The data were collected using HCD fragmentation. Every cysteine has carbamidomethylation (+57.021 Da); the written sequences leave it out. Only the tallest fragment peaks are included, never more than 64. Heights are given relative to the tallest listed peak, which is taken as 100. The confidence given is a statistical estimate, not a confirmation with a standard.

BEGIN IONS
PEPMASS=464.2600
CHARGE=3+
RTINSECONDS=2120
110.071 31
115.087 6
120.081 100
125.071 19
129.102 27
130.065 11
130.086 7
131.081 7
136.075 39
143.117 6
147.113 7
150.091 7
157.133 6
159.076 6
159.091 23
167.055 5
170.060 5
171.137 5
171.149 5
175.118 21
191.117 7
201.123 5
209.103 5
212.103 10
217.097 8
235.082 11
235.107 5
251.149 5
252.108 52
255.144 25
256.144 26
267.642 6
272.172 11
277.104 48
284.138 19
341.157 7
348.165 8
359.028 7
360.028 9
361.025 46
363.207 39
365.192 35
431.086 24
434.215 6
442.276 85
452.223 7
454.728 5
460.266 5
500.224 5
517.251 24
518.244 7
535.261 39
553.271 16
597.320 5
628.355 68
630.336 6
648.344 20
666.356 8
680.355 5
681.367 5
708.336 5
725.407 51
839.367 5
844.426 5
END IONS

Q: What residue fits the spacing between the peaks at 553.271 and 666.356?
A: Here the gap is 113.085, a match for leucine or isoleucine (L/I) with its residue mass of 113.084.

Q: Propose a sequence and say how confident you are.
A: NHLSTIPWGLPR
How sure: 99%
Close rivals: none

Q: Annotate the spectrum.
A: 175.118 = y1, 272.172 = y2, 442.276 = y4, 628.355 = y5, 725.407 = y6, 363.207 = y6(2+), 252.108 = b2, 365.192 = b3, 452.223 = b4, 553.271 = b5, 666.356 = b6, 255.144 = y2-NH3, 235.082 = b2-NH3, 348.165 = b3-NH3, 434.215 = b4-H2O, 535.261 = b5-H2O, 648.344 = b6-H2O, 201.123 = internal LS, 251.149 = internal HL, 256.144 = internal PW-CO, 284.138 = internal PW, 341.157 = internal PWG, 110.071 = H immonium, 159.091 = W immonium

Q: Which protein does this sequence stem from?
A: Leucine-rich repeat transmembrane protein FLRT3 (FLRT3, Q9NZU0), residues 164 to 175.

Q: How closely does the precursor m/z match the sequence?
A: +4.6 ppm, based on a calculated m/z of 464.2578.

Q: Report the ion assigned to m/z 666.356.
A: Assignment for m/z 666.356: b6, i.e. the first 6 residues (NHLSTI), charge 1+.